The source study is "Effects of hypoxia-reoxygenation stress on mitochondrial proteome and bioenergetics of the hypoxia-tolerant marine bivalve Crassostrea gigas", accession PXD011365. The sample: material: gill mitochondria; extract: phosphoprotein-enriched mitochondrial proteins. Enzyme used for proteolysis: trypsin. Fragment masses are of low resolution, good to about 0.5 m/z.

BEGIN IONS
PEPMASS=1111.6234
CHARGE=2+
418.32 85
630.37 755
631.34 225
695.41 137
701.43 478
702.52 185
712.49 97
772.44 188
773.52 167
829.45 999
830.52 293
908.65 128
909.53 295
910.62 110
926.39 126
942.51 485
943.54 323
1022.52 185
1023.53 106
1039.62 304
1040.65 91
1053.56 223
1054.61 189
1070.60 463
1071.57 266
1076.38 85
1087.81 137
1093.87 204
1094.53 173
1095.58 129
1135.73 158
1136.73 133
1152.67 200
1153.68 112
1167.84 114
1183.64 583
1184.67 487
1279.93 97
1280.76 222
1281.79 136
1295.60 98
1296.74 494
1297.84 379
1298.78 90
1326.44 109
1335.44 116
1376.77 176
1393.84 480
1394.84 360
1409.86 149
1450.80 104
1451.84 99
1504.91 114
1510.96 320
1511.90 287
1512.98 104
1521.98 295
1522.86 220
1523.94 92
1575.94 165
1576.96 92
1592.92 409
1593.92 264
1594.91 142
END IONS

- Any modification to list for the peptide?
  No.

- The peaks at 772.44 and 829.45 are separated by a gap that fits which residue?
  Gap: 57.01 | Match: glycine (G) | Residue mass: 57.02

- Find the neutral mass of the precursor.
  With 1.00728 as the proton mass, (m/z − 1.00728) × 2 = 2221.232 Da.

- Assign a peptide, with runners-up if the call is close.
  - LGNVDNVTLLLQLGAAPDAVTK (confidence 99%)

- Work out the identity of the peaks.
  418.32: y4 | 630.37: y6 | 631.34: y6 iso1 | 695.41: b7-NH3 | 701.43: y7 | 702.52: y7 iso1 | 712.49: b7 | 772.44: y8 | 829.45: y9 | 830.52: y9 iso1 | 909.53: b9-NH3 | 910.62: b9-NH3 iso1 | 926.39: b9 | 942.51: y10 | 943.54: y10 iso1 | 1022.52: b10-NH3 | 1023.53: b10-NH3 iso1 | 1039.62: b10 | 1040.65: b10 iso1 | 1053.56: y11-NH3 | 1054.61: y11-NH3 iso1 | 1070.60: y11 | 1071.57: y11 iso1 | 1135.73: b11-NH3 | 1136.73: b11-NH3 iso1 | 1152.67: b11 | 1153.68: b11 iso1 | 1183.64: y12 | 1184.67: y12 iso1 | 1280.76: b12 | 1281.79: b12 iso1 | 1296.74: y13 | 1297.84: y13 iso1 | 1376.77: b13-NH3 | 1393.84: b13 | 1394.84: b13 iso1 | 1409.86: y14 | 1450.80: b14 | 1451.84: b14 iso1 | 1504.91: b15-NH3 | 1510.96: y15 | 1511.90: y15 iso1 | 1521.98: b15 | 1522.86: b15 iso1 | 1575.94: b16-NH3 | 1576.96: b16-NH3 iso1 | 1592.92: b16 | 1593.92: b16 iso1

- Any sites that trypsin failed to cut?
  The peptide contains none.

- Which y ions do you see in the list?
  y4, y6, y7, y8, y9, y10, y11, y12, y13, y14 and y15.